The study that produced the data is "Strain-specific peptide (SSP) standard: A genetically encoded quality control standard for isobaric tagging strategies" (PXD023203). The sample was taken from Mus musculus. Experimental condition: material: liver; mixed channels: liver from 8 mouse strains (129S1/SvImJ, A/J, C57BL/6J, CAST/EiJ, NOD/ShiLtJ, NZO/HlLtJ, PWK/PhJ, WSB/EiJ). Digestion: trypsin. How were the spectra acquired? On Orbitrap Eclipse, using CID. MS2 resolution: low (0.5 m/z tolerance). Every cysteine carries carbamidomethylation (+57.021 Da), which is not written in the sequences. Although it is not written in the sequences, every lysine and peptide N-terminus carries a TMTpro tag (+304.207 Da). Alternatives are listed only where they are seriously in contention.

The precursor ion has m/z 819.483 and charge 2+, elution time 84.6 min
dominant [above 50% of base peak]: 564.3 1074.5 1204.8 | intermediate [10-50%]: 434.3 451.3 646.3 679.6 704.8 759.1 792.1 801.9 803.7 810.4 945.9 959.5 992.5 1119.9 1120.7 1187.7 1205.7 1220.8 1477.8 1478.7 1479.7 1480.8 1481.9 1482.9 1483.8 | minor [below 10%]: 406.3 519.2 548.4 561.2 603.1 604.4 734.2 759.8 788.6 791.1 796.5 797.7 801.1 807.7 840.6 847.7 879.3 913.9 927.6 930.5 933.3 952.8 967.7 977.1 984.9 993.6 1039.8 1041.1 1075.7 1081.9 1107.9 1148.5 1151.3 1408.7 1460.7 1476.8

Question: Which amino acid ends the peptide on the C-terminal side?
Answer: Lysine, symbol K.

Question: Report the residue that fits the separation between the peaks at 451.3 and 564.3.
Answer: A residue mass of 113.1, that of leucine or isoleucine (L/I), matches the observed gap of 113.0.

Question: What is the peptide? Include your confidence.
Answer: EPDLSLDIK
Confidence: secure, 99%

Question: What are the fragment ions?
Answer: 1204.8 y8, 1074.5 b7, 564.3 y2, 646.3 b3, 434.3 b1, 992.5 y6, 451.3 y1, 1187.7 b8, 679.6 y3, 1205.7 y8 13C, 810.4 precursor-H2O++, 959.5 b6, 603.1 y8++, 406.3 a1, 1075.7 b7 13C, 993.6 y6 13C

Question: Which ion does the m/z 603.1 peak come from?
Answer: That's y8++ at m/z 603.1, in other words the last 8 residues (PDLSLDIK), charge 2+.

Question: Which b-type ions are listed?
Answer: b1, b3, b6, b7 and b8.

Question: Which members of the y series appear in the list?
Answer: y1, y2, y3, y6 and y8.

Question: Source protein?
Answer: Major urinary protein 3 (Mup3, P04939), residues 145 to 153.